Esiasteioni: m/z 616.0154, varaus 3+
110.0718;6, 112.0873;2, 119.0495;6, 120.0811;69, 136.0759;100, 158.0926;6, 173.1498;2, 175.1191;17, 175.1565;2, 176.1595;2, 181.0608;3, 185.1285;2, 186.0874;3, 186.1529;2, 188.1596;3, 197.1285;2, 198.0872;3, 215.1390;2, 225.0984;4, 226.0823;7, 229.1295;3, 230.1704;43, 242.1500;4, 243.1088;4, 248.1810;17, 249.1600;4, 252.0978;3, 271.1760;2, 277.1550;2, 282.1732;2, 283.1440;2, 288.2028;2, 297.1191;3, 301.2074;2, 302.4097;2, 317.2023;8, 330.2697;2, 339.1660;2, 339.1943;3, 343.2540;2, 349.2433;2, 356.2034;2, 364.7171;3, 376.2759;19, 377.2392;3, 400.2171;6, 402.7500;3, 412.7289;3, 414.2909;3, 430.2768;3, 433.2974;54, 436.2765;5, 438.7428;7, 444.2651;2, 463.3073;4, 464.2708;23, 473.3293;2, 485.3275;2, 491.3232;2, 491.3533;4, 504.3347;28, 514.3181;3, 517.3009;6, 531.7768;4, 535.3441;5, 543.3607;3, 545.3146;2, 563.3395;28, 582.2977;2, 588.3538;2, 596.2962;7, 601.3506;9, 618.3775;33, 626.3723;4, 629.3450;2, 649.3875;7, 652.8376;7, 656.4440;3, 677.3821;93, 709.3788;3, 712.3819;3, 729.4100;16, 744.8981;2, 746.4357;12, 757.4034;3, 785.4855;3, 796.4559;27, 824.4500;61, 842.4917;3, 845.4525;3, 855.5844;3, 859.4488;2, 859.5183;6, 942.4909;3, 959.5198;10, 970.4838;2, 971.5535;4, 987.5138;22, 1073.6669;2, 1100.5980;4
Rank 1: [+229.1629]-SFVNFYLQNAGK[+229.1629] (99%)
Modifications: a TMT 6/10/11-plex tag on the N-terminus and a TMT 6/10/11-plex tag on K12 | Chemical formula: C81[13C]8H134N18[15N]2O22 | Calculated monoisotopic mass: 1845.0191 Da | Error: +2.9 ppm | Bond coverage: 11 of 11 | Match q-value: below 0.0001 | Protein match: Protein SphX (sphX, P39665) | Position in protein: 275-286 | Taxon: Synechococcus elongatus | Measured neutral mass: 1845.024 Da | Residues the ladder does not order: none
Assignments: 376.2759 y1 | 433.2974 y2 | 504.3347 y3 | 618.3775 y4 | 746.4357 y5 | 859.5183 y6 | 317.2023 b1 | 464.2708 b2 | 563.3395 b3 | 677.3821 b4 | 824.4500 b5 | 987.5138 b6 | 1100.5980 b7 | 601.3506 y4-NH3 | 729.4100 y5-NH3 | 842.4917 y6-NH3 | 970.4838 b6-NH3 | 436.2765 a2 | 535.3441 a3 | 649.3875 a4 | 796.4559 a5 | 959.5198 a6 | 158.0926 internal NA-CO | 186.0874 internal NA | 242.1500 internal LQ | 243.1088 internal QN | 249.1600 internal YL-CO | 277.1550 internal YL | 120.0811 immonium F | 136.0759 immonium Y | 230.1704 intact tag

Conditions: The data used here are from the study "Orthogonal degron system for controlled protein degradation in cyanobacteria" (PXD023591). The sample under study is from Synechococcus elongatus PCC 7942 = FACHB-805. Recorded for this sample: strain: PCC 7942; method: TMT labelling, nanoLC-MS/MS Q Exactive HF-X, HCD DDA; mixed conditions: uninduced, 2 h induced, 4 h induced degron system (3 replicates each). Cleavage enzyme: trypsin.